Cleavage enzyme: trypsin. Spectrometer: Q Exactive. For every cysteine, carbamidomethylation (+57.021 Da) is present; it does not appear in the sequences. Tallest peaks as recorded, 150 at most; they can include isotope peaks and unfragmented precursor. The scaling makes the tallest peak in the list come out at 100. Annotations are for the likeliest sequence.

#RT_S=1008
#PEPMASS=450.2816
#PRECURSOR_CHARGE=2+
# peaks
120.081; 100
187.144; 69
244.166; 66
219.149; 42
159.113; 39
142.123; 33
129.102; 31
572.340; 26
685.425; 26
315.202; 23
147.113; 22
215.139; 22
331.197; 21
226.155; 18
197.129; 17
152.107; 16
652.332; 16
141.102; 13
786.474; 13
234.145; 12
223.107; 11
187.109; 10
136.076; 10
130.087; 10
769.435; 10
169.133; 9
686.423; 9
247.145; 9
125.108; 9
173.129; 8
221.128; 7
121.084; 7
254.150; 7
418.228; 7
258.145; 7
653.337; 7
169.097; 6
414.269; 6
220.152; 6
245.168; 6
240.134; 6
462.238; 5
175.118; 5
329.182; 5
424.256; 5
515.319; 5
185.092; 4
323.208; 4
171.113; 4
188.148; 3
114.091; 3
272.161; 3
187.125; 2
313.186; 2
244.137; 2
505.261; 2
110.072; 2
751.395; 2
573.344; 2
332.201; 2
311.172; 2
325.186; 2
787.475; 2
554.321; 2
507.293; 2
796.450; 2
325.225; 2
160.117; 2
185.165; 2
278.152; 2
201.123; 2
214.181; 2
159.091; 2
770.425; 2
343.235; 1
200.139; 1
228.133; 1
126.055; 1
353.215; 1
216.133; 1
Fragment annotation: 147.113: y1 | 244.166: y2 | 315.202: y3 | 414.269: y4 | 515.319: y5 | 572.340: y6 | 685.425: y7 | 786.474: y8 | 215.139: b2 | 129.102: y1-H2O | 130.087: y1-NH3 | 226.155: y2-H2O | 197.129: b2-H2O | 187.144: a2 | 240.134: int(GTV-H2O) | 254.150: int(TLG-H2O) | 258.145: int(GTV) | 272.161: int(TLG) | 329.182: int(GTVA) | 188.148: a2 13C | 245.168: y2 13C | 573.344: y6 13C | 686.423: y7 13C | 787.475: y8 13C
Sequence: LTLGTVAPK
Probability: 0.99
Competing matches: none found
Precursor mass error: -0.1 ppm; Matched intensity: 46%; Cleavages seen: 8 of 8; Precursor neutral mass: 898.549 Da; Order not shown by the fragments: none